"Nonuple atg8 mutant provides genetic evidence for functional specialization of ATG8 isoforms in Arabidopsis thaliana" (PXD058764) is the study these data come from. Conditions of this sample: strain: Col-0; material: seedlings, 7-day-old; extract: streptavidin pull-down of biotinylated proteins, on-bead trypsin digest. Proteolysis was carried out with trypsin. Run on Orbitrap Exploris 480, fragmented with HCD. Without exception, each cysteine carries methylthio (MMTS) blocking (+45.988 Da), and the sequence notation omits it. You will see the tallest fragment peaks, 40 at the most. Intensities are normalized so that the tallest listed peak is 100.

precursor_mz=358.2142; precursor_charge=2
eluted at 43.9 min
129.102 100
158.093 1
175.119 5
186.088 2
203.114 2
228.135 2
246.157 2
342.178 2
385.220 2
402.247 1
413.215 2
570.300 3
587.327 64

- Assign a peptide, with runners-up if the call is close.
  KGNGIAR
Assignment confidence: 95%
Competing matches: nothing close

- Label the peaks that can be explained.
  158.093 [y1-NH3], 175.119 [y1], 246.157 [y2], 342.178 [internal GNGI], 570.300 [y6-NH3], 587.327 [y6]